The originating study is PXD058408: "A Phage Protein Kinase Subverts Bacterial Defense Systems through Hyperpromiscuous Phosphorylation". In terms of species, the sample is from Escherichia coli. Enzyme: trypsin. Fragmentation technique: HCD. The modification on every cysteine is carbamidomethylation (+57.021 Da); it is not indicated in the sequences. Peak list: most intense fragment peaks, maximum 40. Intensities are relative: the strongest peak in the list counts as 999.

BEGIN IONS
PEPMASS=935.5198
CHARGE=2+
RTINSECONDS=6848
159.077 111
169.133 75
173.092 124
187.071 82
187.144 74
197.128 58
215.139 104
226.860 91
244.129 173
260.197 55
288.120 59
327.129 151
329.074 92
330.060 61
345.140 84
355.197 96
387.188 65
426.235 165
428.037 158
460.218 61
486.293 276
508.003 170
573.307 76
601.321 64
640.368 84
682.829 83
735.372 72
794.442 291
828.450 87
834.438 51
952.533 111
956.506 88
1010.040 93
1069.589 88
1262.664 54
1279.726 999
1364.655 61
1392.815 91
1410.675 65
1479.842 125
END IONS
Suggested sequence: TAAFSLPLLQNLDPELK (0.99)
Modifications: none
Precursor mass error: +0.2 ppm
Share of listed intensity explained: 48%
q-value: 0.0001
Protein match: ATP-dependent RNA helicase DeaD (deaD, Q8XA87)
Protein positions: 57-73
Taxon: Escherichia coli
Precursor neutral mass: 1869.025 Da
Annotated peaks: 1279.726: y11, 486.293: y4, 244.129: b3, 1479.842: y13, 173.092: b2, 1392.815: y12, 956.506: y8, 1069.589: y9, 828.450: y7, 640.368: y11++, 573.307: b6-H2O, 601.321: y5, 460.218: b5-H2O, 260.197: y2